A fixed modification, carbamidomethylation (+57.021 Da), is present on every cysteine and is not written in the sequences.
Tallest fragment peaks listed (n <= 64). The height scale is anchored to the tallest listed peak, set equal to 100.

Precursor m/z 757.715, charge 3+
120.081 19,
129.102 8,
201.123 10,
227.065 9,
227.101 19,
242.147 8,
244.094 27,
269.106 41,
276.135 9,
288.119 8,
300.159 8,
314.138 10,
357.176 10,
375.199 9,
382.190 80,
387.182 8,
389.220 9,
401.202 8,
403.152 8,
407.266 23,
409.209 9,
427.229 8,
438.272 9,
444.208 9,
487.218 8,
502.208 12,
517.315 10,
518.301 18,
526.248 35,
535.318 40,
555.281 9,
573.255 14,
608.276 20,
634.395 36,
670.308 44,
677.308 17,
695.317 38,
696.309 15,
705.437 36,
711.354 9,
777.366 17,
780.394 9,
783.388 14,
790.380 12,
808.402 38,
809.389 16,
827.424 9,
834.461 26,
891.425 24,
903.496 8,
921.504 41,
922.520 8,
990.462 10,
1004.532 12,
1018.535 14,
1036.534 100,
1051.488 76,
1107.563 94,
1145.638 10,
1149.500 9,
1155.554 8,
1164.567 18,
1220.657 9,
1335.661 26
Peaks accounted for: y3 407.266, y4 535.318, y5 634.395, y6 705.437, y7 834.461, y8 921.504, y9 1036.534, y10 1107.563, y11 1220.657, y12 1335.661, b2 269.106, b3 382.190, b5 608.276, b6 695.317, b7 808.402, b9 1051.488, b9++ 526.248, b10 1164.567, y1-H2O 129.102, y4-H2O 517.315, y4-NH3 518.301, y8-H2O 903.496, y9-H2O 1018.535, y14-NH3++ 780.394, b6-H2O 677.308, b7-H2O 790.380, SL internal 201.123, PE internal 227.101, QD internal 244.094, QF internal 276.135, SEA internal 288.119, LQD internal 357.176, QFL internal 389.220, SLQD internal 444.208, PESLQ internal 555.281, PESLQD internal 670.308, imm F 120.081
Candidates, best first:
* MHIPESLQDLADSEAVQFLK (99%)
Modified residues: none
Matched intensity: 78%
Backbone bonds with an ion: 15 of 19
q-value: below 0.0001
Measured neutral mass: 2270.123 Da
Residues the ladder does not order: M1-H2, P4-E5, F18-K20

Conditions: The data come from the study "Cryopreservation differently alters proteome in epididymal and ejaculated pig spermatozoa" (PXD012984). This one is from Sus scrofa domesticus. Sperm pellets extracted in urea/thiourea/CHAPS buffer, cleaned by 1D SDS-PAGE, in-gel trypsin digestion; nanoLC C18 180 min gradient on TripleTOF 5600, data-dependent acquisition for the spectral library and SWATH for quantification. The sample: material: spermatozoa. Protein cleavage by trypsin. The mass spectrometer used for acquisition was TripleTOF 5600.